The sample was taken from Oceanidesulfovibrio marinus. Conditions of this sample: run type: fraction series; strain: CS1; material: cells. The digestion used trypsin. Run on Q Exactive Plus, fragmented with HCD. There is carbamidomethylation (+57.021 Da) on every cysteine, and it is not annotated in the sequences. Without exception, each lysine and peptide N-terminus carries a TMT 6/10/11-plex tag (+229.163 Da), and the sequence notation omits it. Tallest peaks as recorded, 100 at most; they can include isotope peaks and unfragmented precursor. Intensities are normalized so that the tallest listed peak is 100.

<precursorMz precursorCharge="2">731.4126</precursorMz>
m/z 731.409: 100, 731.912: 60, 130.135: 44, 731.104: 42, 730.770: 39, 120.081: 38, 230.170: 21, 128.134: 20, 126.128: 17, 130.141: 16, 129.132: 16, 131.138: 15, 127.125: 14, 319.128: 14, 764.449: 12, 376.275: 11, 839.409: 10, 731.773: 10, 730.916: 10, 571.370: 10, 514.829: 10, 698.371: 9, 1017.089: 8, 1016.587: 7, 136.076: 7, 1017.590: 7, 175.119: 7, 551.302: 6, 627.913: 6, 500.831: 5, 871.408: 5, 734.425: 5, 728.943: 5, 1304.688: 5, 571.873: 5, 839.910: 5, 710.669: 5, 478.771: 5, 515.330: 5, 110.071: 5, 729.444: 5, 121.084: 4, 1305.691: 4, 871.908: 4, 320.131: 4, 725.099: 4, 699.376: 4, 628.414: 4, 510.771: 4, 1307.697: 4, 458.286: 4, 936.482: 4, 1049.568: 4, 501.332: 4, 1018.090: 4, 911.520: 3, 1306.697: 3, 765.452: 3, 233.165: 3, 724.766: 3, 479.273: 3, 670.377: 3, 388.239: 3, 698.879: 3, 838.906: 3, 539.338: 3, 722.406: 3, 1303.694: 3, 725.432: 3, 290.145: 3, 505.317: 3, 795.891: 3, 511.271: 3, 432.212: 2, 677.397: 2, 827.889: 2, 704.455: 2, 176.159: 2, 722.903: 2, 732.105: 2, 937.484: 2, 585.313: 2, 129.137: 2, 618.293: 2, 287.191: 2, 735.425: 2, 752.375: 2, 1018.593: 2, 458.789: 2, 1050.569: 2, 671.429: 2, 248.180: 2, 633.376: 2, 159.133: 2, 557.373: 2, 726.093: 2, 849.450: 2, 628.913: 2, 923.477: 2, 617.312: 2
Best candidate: GTYFPQYK - confident
Modifications: only the fixed ones
Calculated mass: 1460.8069 Da
Explained intensity: 55%
Cleavages seen: 6 of 7
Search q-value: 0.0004
Taxon: Oceanidesulfovibrio marinus
Peptide ends: one end was not made by the enzyme
Residues whose order the peaks leave open: P5-Q6
Fragment assignments:
ion	m/z
immonium F	120.081
immonium F isotope	121.084
reporter ion	126.128
reporter ion	127.125
reporter ion	128.134
reporter ion	129.132
reporter ion	129.137
reporter ion	130.135
reporter ion	130.141
reporter ion	131.138
immonium Y	136.076
cleaved tag	230.170
b1	287.191
y1	376.275
b2	388.239
y2	539.338
b3	551.302
a4	670.377
b4	698.371
b4 isotope	699.376
prec-H2O(2+)	722.406
prec-H2O(2+) isotope	722.903
prec(2+)	731.409
prec(2+) isotope	731.912
y4	764.449
y4 isotope	765.452
y5	911.520
b6	923.477